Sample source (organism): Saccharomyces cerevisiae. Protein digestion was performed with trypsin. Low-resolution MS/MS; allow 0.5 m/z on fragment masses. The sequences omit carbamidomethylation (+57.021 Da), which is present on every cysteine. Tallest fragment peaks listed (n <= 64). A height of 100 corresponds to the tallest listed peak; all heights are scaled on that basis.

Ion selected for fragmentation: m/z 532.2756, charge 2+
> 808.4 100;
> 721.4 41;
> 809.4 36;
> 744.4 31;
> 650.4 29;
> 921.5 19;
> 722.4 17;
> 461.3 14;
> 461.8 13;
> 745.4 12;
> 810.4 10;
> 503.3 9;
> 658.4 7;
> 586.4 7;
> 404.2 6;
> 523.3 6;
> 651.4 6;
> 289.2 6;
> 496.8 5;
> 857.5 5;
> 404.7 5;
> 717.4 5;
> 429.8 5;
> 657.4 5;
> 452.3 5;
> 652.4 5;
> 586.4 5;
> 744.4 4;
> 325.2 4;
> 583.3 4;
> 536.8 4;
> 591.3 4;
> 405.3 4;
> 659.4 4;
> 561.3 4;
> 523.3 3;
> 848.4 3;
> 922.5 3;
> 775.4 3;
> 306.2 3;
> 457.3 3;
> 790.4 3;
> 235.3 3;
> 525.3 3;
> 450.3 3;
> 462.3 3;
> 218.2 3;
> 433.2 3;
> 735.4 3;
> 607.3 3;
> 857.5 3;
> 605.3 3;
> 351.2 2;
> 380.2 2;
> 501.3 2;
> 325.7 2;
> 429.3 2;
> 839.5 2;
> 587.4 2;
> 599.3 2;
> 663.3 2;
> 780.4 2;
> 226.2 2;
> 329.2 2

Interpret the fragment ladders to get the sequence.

The precursor at m/z 532.2756, charge 2+, has a neutral mass of 1062.537 Da.

y series, C-terminal end first, starting from the mass of water plus a proton (19.018):
y2 218.2: +199.2 = a gap that may be A + K/Q (this step gives no order)
y3 289.2: +71.0 = A
y4 404.2: +115.0 = D
y5 503.3: +99.1 = V
y6 650.4: +147.1 = perhaps F, or M(+15.99)
y7 721.4: +71.0 = A
y8 808.4: +87.0 = S
y9 921.5: +113.1 = L/I
What is left from the last y ion to MH+: 142.0 = perhaps A + A

Reading from the N-terminal end, the b series starts at a proton (1.007):
b? 561.3: +560.3 = a gap (residues unknown)
b? 775.4: +214.1 = a gap that may be D + V, or L/I + T (this step gives no order)
Mass difference, last b ion to MH+ minus H2O: 270.1 = a gap that may be N + R (this step gives no order)

These singly charged ions give only part of the sequence: {142.0}LSA{147.1}VDA{199.2}. Read L as L or I.

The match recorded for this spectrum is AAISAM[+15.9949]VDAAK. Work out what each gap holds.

Gap 142.0 -> AA (142.074)
Gap 147.1 -> M[+15.9949] (147.035)
Gap 199.2 -> AK (199.132)
The whole peptide comes to 1062.538 Da, against 1062.537 measured.

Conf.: 99%
Ion assignments: {"218.2": "y2+", "289.2": "y3+", "404.2": "y4+", "503.3": "y5+", "650.4": "y6+", "721.4": "y7+", "808.4": "y8+", "921.5": "y9+", "461.3": "y9++", "561.3": "b6+", "775.4": "b8+", "790.4": "y8-H2O+", "325.2": "b4-H2O+", "651.4": "y6+ isotope", "722.4": "y7+ isotope", "809.4": "y8+ isotope", "922.5": "y9+ isotope"}